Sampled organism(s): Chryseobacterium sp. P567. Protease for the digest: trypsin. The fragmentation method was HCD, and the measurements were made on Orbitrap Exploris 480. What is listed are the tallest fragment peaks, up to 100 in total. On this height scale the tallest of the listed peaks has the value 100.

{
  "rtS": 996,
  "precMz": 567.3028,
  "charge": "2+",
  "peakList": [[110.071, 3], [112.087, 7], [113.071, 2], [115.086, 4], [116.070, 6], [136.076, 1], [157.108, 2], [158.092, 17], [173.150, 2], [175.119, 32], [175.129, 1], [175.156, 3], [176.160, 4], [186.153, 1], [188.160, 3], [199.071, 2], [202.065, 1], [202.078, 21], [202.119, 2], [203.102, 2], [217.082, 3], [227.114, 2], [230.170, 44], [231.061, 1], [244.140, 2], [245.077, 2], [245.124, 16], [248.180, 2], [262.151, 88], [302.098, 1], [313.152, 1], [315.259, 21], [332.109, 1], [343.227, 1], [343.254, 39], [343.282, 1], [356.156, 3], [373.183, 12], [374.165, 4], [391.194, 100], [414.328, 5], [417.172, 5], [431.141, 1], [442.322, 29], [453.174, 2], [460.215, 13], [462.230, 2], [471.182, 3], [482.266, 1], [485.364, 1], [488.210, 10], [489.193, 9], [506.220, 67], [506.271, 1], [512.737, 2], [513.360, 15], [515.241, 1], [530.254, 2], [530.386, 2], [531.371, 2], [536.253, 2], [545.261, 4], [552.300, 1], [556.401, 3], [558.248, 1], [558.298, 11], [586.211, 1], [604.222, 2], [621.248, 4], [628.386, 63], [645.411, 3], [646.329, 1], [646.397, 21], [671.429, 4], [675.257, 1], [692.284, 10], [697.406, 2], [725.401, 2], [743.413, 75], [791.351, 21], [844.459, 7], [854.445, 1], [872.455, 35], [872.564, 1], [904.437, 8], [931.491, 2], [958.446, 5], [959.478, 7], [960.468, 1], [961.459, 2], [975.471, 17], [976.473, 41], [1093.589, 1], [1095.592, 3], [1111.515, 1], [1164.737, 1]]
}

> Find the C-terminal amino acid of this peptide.
Arginine, R.

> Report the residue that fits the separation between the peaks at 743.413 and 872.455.
The separation is 129.042, consistent with glutamate (E) at residue mass 129.043.

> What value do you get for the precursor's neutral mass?
(m/z − 1.00728) × 2 = 1132.591 Da.

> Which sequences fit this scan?
[+229.1629]-LVADN[+0.9840]ESR
Assignment confidence: 99%
Not ruled out: none

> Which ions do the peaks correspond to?
175.12 [y1] | 262.15 [y2] | 391.19 [y3] | 506.22 [y4] | 621.25 [y5] | 692.28 [y6] | 791.35 [y7] | 343.25 [b1] | 442.32 [b2] | 513.36 [b3] | 628.39 [b4] | 743.41 [b5] | 872.46 [b6] | 157.11 [y1-H2O] | 158.09 [y1-NH3] | 244.14 [y2-H2O] | 245.12 [y2-NH3] | 373.18 [y3-H2O] | 374.17 [y3-NH3] | 488.21 [y4-H2O] | 489.19 [y4-NH3] | 604.22 [y5-NH3] | 675.26 [y6-NH3] | 725.40 [b5-H2O] | 854.45 [b6-H2O] | 315.26 [a1] | 414.33 [a2] | 485.36 [a3] | 844.46 [a6] | 558.30 [parent-H2O++] | 199.07 [internal ES-H2O] | 217.08 [internal ES] | 231.06 [internal DN[+0.9840]] | 245.08 [internal N[+0.9840]E] | 302.10 [internal ADN[+0.9840]] | 332.11 [internal N[+0.9840]ES] | 431.14 [internal ADN[+0.9840]E] | 112.09 [immonium R-NH3] | 230.17 [cleaved tag]

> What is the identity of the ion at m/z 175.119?
The annotation at m/z 175.119 is y1, which stands for the last residue (R), charge 1+.

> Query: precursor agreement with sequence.
The deviation from the calculated m/z of 567.3036 is -1.5 ppm.

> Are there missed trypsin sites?
No missed sites.